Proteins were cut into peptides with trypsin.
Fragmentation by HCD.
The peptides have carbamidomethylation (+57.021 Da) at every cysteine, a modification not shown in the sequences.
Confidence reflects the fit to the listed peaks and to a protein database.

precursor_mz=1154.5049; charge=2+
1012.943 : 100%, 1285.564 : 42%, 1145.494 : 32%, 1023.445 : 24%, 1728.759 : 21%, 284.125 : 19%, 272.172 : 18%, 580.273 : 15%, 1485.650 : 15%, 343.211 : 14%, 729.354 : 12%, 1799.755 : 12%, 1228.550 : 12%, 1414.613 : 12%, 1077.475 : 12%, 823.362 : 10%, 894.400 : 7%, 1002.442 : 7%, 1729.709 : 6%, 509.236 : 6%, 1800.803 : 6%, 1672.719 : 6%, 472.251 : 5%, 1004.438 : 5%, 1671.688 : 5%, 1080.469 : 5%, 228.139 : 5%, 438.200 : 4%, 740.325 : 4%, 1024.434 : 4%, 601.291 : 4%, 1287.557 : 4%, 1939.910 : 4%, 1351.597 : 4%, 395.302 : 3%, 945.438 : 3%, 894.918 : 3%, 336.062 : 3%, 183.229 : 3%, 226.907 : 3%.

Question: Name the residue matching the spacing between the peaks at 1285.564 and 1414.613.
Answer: The gap is 129.049, which matches glutamate (E), residue mass 129.043.

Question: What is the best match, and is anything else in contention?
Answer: PGEPGAAGGEAEGPEGSEGAEEAPR (confident, 99%)

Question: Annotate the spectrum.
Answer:
272.17 → y2
284.13 → b3
343.21 → y3
438.20 → b5
472.25 → y4
509.24 → b6
580.27 → b7
601.29 → y5
729.35 → y7
823.36 → b10
894.40 → b11
945.44 → y9
1002.44 → y10
1004.44 → y22-NH3++
1012.94 → y22++
1023.45 → b12
1077.48 → y23++
1080.47 → b13
1145.49 → parent-H2O++
1228.55 → y12
1285.56 → y13
1414.61 → y14
1485.65 → y15
1671.69 → y17
1728.76 → y18
1799.76 → y19

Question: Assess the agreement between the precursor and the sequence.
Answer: Since the calculated m/z is 1154.5016, the error works out to +2.8 ppm.

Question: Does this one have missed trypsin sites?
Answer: It has none.

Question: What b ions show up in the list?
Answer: b3, b5, b6, b7, b10, b11, b12 and b13.

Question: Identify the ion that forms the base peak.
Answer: Peak m/z 1012.943 -> y22++: the last 22 residues (PGAAGGEAEGPEGSEGAEEAPR), charge 2+.